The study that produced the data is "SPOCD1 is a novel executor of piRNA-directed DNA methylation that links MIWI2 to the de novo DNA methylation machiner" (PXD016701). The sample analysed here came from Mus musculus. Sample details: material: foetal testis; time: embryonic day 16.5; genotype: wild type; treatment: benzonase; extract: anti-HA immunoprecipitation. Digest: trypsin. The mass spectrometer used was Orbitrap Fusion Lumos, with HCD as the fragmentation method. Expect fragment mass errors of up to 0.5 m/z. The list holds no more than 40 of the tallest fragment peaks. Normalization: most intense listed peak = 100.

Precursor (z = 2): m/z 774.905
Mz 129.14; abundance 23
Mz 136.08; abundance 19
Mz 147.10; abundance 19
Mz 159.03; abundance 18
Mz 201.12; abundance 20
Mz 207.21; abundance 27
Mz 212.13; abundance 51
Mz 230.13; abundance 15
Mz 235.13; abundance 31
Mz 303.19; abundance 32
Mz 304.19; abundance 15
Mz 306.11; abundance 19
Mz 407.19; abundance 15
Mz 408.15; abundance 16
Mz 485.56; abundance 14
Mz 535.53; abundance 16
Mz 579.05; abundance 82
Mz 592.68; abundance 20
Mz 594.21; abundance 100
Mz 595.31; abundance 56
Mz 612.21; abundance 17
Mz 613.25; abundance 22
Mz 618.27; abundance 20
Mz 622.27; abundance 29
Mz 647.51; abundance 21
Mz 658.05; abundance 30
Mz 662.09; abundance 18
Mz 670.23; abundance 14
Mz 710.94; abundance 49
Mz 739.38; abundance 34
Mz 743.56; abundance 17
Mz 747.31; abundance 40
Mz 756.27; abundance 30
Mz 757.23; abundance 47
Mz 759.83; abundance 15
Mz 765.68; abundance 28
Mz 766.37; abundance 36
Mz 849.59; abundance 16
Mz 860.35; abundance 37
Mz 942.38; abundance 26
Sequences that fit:
* AYASPAKLESIDGAR (prob. 0.99)
Modified residues: none
Calculated mass: 1547.7944 Da
From protein: Glutamine amidotransferase-like class 1 domain-containing protein 1 (Gatd1, Q8BFQ8)
Protein positions: 71-85
Observed mass: 1547.795 Da
Order not fixed by the main ion series: P5-K7, S10-D12, G13-R15
Peak labels: Y immonium at 136.08 | a2 at 207.21 | b2 at 235.13 | y3 at 303.19 | b3 at 306.11 | y11++ at 579.05 | y6 at 618.27 | y12++ at 622.27 | y13++ at 658.05 | y14++ at 739.38 | y7 at 747.31 | precursor-H2O++ at 765.68 | y8 at 860.35